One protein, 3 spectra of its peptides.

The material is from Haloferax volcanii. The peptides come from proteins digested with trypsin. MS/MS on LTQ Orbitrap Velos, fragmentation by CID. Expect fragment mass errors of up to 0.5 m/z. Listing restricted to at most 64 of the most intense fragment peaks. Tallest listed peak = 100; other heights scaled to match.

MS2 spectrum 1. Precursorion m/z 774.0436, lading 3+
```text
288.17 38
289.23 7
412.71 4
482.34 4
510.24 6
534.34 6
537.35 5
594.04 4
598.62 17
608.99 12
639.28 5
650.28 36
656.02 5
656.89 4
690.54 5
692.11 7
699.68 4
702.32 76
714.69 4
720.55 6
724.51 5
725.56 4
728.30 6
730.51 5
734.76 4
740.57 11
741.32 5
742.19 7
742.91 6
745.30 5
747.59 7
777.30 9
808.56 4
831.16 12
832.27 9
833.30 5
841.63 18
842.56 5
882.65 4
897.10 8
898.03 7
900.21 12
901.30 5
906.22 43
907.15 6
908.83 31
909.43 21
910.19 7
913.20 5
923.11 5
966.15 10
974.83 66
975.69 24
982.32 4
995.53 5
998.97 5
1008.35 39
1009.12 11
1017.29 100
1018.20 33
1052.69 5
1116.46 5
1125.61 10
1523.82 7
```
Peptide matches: {"TDGVHEEIEDELEHRKDLR": "99%"}
Peak identities:
* 288.17 = y2
* 412.71 = y6^2+
* 598.62 = y9^2+
* 656.02 = y10^2+
* 720.55 = y11^2+
* 777.30 = y12^2+
* 841.63 = y13^2+
* 906.22 = y14^2+
* 974.83 = y15^2+
* 650.28 = y15^3+
* 1052.69 = y17^2+
* 702.32 = y17^3+
* 510.24 = b5
* 639.28 = b6
* 1125.61 = b10
* 1017.29 = b17^2+
* 1008.35 = b17-H2O^2+ or b17-NH3^2+

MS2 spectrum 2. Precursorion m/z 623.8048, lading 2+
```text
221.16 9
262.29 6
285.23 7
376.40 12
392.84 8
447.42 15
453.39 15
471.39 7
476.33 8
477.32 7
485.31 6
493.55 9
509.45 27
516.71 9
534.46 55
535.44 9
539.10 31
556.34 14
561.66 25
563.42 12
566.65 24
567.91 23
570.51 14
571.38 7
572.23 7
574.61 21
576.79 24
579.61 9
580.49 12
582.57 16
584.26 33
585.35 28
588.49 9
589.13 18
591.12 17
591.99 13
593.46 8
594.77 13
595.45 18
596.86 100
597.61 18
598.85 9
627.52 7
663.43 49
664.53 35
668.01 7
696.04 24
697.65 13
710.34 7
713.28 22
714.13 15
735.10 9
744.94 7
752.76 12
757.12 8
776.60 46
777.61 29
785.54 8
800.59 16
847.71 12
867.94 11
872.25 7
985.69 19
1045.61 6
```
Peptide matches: {"AVNDALESANSR": "99%"}
Peak identities:
* 262.29 = y2
* 376.40 = y3
* 447.42 = y4
* 534.46 = y5
* 663.43 = y6
* 776.60 = y7
* 847.71 = y8
* 539.10 = y10^2+
* 588.49 = y11^2+
* 285.23 = b3
* 471.39 = b5
* 800.59 = b8
* 985.69 = b10
* 453.39 = b5-H2O
* 535.44 = y5 isotope
* 777.61 = y7 isotope

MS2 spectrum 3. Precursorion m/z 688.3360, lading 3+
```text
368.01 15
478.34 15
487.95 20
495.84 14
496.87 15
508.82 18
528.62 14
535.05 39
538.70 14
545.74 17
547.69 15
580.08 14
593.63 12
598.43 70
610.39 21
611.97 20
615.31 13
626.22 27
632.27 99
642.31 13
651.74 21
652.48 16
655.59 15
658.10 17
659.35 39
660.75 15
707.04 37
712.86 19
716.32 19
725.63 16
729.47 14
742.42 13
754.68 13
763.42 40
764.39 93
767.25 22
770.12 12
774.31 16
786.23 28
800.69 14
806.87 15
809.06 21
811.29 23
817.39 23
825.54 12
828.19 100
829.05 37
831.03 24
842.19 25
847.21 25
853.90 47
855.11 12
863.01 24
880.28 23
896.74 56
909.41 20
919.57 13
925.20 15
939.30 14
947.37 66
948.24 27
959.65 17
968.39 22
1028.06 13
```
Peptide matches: {"AVTHELMWNRGVEAMYR": "90%"}
Peak identities:
* 825.54 = y7
* 707.04 = y11^2+
* 763.42 = y12^2+
* 828.19 = y13^2+
* 896.74 = y14^2+
* 947.37 = y15^2+
* 968.39 = b8
* 764.39 = b7-H2O

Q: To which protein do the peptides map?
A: RNB domain-containing ribonuclease (FQA18_14845, A0A558G808).

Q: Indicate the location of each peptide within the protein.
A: TDGVHEEIEDELEHRKDLR (57-75), AVTHELMWNRGVEAMYR (255-271), AVNDALESANSR (307-318).

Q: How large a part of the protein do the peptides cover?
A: 11% (48 of 439 residues).